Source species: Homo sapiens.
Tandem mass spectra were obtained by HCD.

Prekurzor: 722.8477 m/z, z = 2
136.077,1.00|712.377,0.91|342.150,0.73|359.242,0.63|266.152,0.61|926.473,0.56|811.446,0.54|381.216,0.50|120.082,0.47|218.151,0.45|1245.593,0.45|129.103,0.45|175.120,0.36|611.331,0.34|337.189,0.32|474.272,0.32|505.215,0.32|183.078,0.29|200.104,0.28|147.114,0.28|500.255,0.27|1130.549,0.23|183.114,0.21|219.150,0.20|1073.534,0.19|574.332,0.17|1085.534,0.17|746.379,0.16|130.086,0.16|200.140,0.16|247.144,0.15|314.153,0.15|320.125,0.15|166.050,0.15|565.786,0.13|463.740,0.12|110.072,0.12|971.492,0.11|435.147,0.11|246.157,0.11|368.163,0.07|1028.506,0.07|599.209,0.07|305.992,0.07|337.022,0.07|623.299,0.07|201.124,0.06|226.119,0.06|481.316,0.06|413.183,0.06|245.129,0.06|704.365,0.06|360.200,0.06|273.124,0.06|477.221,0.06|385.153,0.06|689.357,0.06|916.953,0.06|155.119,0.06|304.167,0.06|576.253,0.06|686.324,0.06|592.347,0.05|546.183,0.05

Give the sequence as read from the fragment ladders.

Since the precursor at m/z 722.8477 has charge 2+, its neutral mass is 1443.681 Da.

The y series is read from the C-terminus and starts from water plus a proton (19.018):
y1 175.120: +156.102 = R
y2 246.157: +71.037 = A
y3 359.242: +113.085 = L/I
y4 474.272: +115.030 = D
y5 611.331: +137.059 = H
y6 712.377: +101.046 = T
y7 811.446: +99.069 = V
y8 926.473: +115.027 = a mass that would fit D
y9 1073.534: +147.061 = F
y11 1245.593: +172.059 = tentatively D + G, order unknown
From the end of the y ladder to the whole peptide (MH+): 199.10 = tentatively A + Q, order unknown

These steps get as far as [199.10 Da][172.059 Da]F[115.027 Da]VTHDLAR, leaving the gaps open. Read L as L or I.

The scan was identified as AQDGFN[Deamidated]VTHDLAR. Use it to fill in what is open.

199.10 Da is AQ, whose residues add up to 199.096.
172.059 Da is DG, whose residues add up to 172.048.
115.027 Da is N[Deamidated], whose residues add up to 115.027.
Whole peptide: calculated 1443.674 Da, measured 1443.681.

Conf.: very strong, 99%
Fragment annotation:
175.120 y1
246.157 y2
359.242 y3
474.272 y4
611.331 y5
712.377 y6
811.446 y7
926.473 y8
463.740 y8 2+
1073.534 y9
565.786 y10 2+
1245.593 y11
623.299 y11 2+
200.104 b2
183.078 b2-NH3
183.114 VT-H2O internal
201.124 VT internal
320.125 DGF internal
110.072 immonium H
120.082 immonium F